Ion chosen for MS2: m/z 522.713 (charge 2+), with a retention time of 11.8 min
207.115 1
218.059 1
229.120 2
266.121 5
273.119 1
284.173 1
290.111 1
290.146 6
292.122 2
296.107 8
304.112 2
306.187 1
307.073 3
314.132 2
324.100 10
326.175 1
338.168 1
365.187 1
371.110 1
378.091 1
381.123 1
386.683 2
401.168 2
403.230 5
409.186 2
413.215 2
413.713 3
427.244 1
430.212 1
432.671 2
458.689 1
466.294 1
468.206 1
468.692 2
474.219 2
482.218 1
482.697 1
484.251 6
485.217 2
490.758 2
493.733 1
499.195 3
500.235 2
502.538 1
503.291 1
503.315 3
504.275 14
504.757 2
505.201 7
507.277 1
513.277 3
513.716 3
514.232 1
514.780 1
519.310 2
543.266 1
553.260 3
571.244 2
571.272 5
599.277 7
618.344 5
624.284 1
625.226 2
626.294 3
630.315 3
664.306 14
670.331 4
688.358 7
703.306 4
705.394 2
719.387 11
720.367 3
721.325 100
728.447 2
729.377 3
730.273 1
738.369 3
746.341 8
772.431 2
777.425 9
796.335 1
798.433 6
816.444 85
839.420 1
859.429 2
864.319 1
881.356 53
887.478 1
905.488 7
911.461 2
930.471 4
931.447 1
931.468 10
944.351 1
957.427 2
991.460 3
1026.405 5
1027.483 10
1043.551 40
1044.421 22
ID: YC[+57.0215]GC[+57.0215]TLDR
Reliability: confident
Next best: none found
Modified residues: carbamidomethylation on C2 and carbamidomethylation on C4; Formula: C41H65N13O15S2; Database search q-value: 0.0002; Protein: Disulfide bond chaperones of the HSP33 family-like protein (Amuc_1025, B2UQW6); Position in protein: 208-215; Precursor neutral mass: 1043.411 Da; Cleavage: one end was not made by the enzyme; Stretches of unproven order: D7-R8
Fragment assignments: 290.146 y(2), 403.230 y(3), 504.275 y(4), 664.306 y(5), 721.325 y(6), 881.356 y(7), 324.100 b(2), 381.123 b(3), 273.119 y(2)-17, 432.671 y(7)-17^2+, 296.107 a(2), 1044.421 precursor, 378.091 int. C[+57.0215]GC[+57.0215]

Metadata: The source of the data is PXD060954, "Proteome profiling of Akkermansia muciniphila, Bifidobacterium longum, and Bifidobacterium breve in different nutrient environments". The biological material was derived from Akkermansia muciniphila ATCC BAA-835. The study asks how glycans shape growth and protein expression of Akkermansia muciniphila, Bifidobacterium breve and Bifidobacterium longum in monoculture and pairwise co-culture. Cultures were grown anaerobically for 24 h in BHI base medium alone or with glucose + N-acetylglucosamine, mucin or arabinoxylan, with three biological replicates each, and analysed by label-free proteomics. Recorded for this sample: strain: ATCC BAA-835; treatment: monoculture; medium: BHI base medium; material: cell pellet; time: 24 h. The digest was prepared with trypsin. What were the spectra measured on? timsTOF Pro.